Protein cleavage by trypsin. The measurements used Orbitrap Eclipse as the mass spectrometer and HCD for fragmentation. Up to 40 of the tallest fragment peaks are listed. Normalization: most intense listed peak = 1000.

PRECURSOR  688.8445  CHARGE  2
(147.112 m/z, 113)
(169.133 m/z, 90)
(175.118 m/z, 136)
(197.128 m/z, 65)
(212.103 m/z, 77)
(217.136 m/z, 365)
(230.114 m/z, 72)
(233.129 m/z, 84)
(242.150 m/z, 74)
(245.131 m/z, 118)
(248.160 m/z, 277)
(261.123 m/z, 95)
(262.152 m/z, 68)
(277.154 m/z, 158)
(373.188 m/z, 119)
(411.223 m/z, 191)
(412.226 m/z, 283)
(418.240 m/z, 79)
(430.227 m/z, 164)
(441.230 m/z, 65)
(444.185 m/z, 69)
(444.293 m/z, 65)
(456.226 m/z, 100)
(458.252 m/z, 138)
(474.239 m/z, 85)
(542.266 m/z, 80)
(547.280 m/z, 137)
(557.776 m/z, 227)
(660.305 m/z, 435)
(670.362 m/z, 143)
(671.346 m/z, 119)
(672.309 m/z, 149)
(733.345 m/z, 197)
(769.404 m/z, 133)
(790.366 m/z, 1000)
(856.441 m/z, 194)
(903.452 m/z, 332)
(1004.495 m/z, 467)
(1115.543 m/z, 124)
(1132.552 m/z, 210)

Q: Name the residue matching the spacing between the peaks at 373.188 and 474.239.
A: gap=101.051; residue=threonine (T); residue mass=101.048

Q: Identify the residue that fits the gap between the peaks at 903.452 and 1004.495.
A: Gap 101.043: threonine (T), residue mass 101.048.

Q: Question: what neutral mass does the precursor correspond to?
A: 1375.674 Da, obtained as 2 × (m/z − 1.00728).

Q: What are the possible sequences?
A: MLQTLGGEEGVSR
Certainty: 99%

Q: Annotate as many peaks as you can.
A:
  175.118 y1
  262.152 y2
  418.240 y4
  547.280 y5
  733.345 y7
  790.366 y8
  903.452 y9
  1004.495 y10
  1132.552 y11
  245.131 b2
  373.188 b3
  474.239 b4
  1115.543 b11
  557.776 y11-H2O(2+)
  456.226 b4-H2O
  217.136 a2
  212.103 int QT-H2O
  230.114 int QT
  242.150 int LQ

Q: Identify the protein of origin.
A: General transcription factor 3C polypeptide 5 isoform X5 (Gtf3c5, A0A9J7JMF5), residues 39 to 51.

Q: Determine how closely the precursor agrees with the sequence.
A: The computed m/z is 688.8456; the error is therefore -1.5 ppm.